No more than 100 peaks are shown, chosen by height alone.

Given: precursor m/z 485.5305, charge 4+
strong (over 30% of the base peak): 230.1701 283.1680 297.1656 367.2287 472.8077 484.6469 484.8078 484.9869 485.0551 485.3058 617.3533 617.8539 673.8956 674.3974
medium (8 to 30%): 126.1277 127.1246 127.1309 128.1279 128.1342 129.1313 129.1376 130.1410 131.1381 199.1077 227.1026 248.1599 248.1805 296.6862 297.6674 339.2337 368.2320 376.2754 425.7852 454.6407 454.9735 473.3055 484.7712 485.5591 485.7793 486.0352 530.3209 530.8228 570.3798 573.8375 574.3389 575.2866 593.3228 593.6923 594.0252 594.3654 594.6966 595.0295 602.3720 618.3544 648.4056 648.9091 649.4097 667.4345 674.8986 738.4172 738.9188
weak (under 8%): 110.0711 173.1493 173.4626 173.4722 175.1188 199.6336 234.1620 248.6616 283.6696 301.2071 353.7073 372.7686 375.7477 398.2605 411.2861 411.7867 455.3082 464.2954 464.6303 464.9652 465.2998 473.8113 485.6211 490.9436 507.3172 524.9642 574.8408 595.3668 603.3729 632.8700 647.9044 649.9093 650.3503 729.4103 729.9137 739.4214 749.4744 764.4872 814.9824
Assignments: 110.0711 = imm(H) | 126.1277 = tag reporter | 127.1246 = tag reporter | 127.1309 = tag reporter | 128.1279 = tag reporter | 128.1342 = tag reporter | 129.1313 = tag reporter | 129.1376 = tag reporter | 130.1410 = tag reporter | 131.1381 = tag reporter | 175.1188 = y1 | 199.1077 = int. PE-CO | 227.1026 = int. PE | 230.1701 = tag ion | 297.1656 = b3^2+ | 297.6674 = b3^2+ 13C | 339.2337 = a1 | 353.7073 = b4^2+ | 367.2287 = b1 | 368.2320 = b1 13C | 372.7686 = y4^2+ | 464.2954 = y6-NH3^2+ | 472.8077 = y6^2+ | 473.3055 = y6^2+ 13C | 473.8113 = y6^2+ 13C2 | 524.9642 = y12^3+ | 530.3209 = y7^2+ | 530.8228 = y7^2+ 13C | 573.8375 = y8^2+ | 574.3389 = y8^2+ 13C | 574.8408 = y8^2+ 13C2 | 593.3228 = b3 | 617.3533 = y9^2+ | 617.8539 = y9^2+ 13C | 618.3544 = y9^2+ 13C2 | 673.8956 = y10^2+ | 674.3974 = y10^2+ 13C | 674.8986 = y10^2+ 13C2 | 729.4103 = y11-H2O^2+ | 729.9137 = y11-H2O^2+ 13C | 738.4172 = y11^2+ | 738.9188 = y11^2+ 13C | 739.4214 = y11^2+ 13C2
Top candidate: [+229.1629]-HPELSSN[+0.9840]AELVK[+229.1629]R
Confidence in the match: high, 99%
Molecular formula: C79[13C]8H145N21[15N]2O26
Calculated mass: 1938.0940 Da
Error: -0.6 ppm
Share of listed intensity explained: 49%
Bonds covered: 9 of 12
From protein: Malate dehydrogenase (CTHT_0032190, G0S4Z3)
Species: Chaetomium thermophilum

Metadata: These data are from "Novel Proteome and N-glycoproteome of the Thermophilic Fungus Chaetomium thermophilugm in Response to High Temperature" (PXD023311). The sample originates from Thermochaetoides thermophila. The sample: strain: CGMCC 3.17990; material: mycelium; medium: CCM medium; time: 3 days growth; temperature: 30, 50 and 55 °C mixed in one TMT set; fraction: 15. The proteins were cleaved with trypsin. Instrument = Q Exactive Plus; fragmentation = HCD.